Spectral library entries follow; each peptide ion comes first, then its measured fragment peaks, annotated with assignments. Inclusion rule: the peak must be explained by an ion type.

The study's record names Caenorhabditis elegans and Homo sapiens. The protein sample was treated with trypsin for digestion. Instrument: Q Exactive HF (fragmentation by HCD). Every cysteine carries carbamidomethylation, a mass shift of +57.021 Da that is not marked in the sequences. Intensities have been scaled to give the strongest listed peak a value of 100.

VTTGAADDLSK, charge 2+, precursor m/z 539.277
<pre>
84.081 [30] [imm K-17]
86.097 [76] [imm L/I]
129.102 [40] [y1-18]
130.086 [27] [y1-17]
147.113 [45] [y1]
173.129 [100] [a2]
183.113 [21] [b2-18]
201.124 [58] [b2]
230.113 [8] [internal TGA]
234.145 [21] [y2]
347.229 [9] [y3]
462.257 [8] [y4]
577.283 [7] [y5]
648.319 [13] [y6]
719.363 [11] [y7]
776.378 [22] [y8]
877.427 [19] [y9]
</pre>
Certainty: confident, 99%

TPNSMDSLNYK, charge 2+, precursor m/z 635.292
<pre>
129.102 [81] [y1-18]
130.087 [47] [y1-17]
136.076 [67] [imm Y]
147.113 [100] [y1]
171.112 [33] [a2]
199.107 [22] [b2]
310.176 [11] [y2]
424.218 [17] [y3]
584.768 [11] [y10(2+)]
739.355 [15] [y6]
957.431 [14] [y8]
1071.474 [14] [y9]
</pre>
Certainty: confident, 99%

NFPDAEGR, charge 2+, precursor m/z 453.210
<pre>
70.066 [81] [imm P]
84.045 [16] [imm E-18]
87.056 [18] [a1]
88.040 [11] [imm D]
102.056 [15] [imm E]
112.087 [10] [imm R-17]
120.081 [69] [imm F]
158.092 [9] [y1-17]
175.119 [53] [y1]
232.141 [26] [y2]
234.124 [100] [a2]
322.654 [34] [y6(2+)]
432.221 [42] [y4]
547.247 [32] [y5]
644.302 [77] [y6]
</pre>
Certainty: confident, 99%

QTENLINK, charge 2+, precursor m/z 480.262
<pre>
74.061 [11] [imm T]
84.045 [19] [imm E-18]
84.081 [30] [imm K-17]
86.097 [100] [imm L/I]
87.056 [7] [imm N]
101.072 [18] [a1]
102.056 [26] [imm E]
129.102 [67] [y1-18]
130.087 [25] [y1-17]
147.113 [60] [y1]
212.104 [10] [b2-18]
213.087 [13] [b2-17]
244.129 [15] [y2-17]
261.156 [57] [y2]
374.241 [15] [y3]
455.188 [13] [b4-18]
456.170 [9] [b4-17]
471.259 [18] [p-18(2+)]
568.273 [22] [b5-18]
569.259 [8] [b5-17]
601.365 [6] [y5]
730.399 [7] [y6]
</pre>
Certainty: confident, 99%

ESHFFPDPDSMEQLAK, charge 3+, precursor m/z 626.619
<pre>
129.102 [35] [y1-18]
130.087 [24] [y1-17]
147.113 [45] [y1]
185.092 [21] [internal PD-28]
201.124 [19] [y2-17]
213.087 [100] [internal PD]
218.150 [19] [y2]
240.096 [10] [internal EQ-18]
242.149 [11] [internal QL]
258.108 [14] [internal EQ]
285.134 [14] [internal HF]
300.120 [15] [internal PDS]
331.234 [14] [y3]
336.130 [41] [b3-18]
354.141 [58] [b3]
459.293 [15] [y4]
473.214 [17] [a4]
483.199 [35] [b4-18]
500.739 [9] [y9-18(2+)]
501.209 [55] [b4]
509.750 [15] [y9(2+)]
588.338 [25] [y5]
620.282 [16] [a5]
630.265 [29] [b5-18]
648.278 [49] [b5]
719.373 [17] [y6]
806.410 [41] [y7]
842.343 [11] [b7-18]
860.353 [22] [b7]
921.433 [32] [y8]
1018.485 [22] [y9]
</pre>
Certainty: confident, 99%